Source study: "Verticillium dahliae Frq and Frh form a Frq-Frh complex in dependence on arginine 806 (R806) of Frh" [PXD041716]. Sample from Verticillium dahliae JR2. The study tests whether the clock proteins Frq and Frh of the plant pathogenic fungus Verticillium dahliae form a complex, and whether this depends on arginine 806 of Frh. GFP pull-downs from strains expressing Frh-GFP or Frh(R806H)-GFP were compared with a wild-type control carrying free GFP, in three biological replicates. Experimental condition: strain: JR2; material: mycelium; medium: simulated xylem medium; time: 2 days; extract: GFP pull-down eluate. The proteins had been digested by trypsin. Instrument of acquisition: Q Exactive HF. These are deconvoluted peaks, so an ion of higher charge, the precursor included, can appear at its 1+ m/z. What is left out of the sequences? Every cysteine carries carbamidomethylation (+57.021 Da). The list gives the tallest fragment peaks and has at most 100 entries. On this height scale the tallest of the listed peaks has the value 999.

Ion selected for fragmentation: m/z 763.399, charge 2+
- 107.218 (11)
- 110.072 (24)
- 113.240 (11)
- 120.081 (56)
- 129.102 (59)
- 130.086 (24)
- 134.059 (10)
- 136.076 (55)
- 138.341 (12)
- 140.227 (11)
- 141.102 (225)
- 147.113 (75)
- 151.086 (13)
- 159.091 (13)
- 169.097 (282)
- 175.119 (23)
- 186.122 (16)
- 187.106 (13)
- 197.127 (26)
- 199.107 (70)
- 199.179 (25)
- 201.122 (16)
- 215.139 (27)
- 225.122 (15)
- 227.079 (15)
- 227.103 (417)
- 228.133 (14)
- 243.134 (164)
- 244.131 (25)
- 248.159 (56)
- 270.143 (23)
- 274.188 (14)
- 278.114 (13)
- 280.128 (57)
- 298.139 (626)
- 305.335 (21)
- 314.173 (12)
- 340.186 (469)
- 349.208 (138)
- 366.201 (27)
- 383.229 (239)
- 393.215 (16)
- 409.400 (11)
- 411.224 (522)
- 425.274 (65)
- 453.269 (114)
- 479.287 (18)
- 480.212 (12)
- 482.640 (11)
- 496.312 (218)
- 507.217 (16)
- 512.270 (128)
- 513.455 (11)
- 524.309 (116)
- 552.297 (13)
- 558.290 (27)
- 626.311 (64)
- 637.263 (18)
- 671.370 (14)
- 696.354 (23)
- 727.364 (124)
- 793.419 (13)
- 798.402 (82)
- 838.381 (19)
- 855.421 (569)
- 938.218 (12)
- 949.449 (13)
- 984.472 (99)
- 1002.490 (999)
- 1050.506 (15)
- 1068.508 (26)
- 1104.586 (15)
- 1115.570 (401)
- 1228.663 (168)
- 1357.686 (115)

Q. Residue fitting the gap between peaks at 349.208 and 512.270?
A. The gap amounts to 163.062; the matching residue is tyrosine (Y) at residue mass 163.063.

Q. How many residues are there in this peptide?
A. Number of residues: 14.

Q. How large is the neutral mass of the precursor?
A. Neutral mass = 2 × (m/z − 1.00728) = 1524.783 Da.

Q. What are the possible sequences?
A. APELIFGATNYTTK
Confidence in the match: 99%

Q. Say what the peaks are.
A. 120.081 = imm(F), 129.102 = y_1-H2O, 130.086 = y_1-NH3, 136.076 = imm(Y), 141.102 = a_2, 147.113 = y_1, 151.086 = b_2-H2O, 169.097 = b_2, 199.107 = int(PE-CO), 215.139 = int(EL-CO), 225.122 = int(EL-H2O), 227.103 = int(PE), 243.134 = int(EL), 248.159 = y_2, 270.143 = a_3, 278.114 = int(NY), 280.128 = b_3-H2O, 298.139 = b_3, 340.186 = int(PEL), 349.208 = y_3, 383.229 = a_4, 393.215 = b_4-H2O, 411.224 = b_4, 453.269 = int(PELI), 480.212 = int(TNYT), 496.312 = a_5, 512.270 = y_4, 524.309 = b_5, 558.290 = y_10++, 626.311 = y_5, 671.370 = b_6, 727.364 = y_6, 798.402 = y_7, 838.381 = y_8-NH3, 855.421 = y_8, 984.472 = y_9-H2O, 1002.490 = y_9, 1115.570 = y_10, 1228.663 = y_11, 1357.686 = y_12

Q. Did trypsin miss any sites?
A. No site was missed.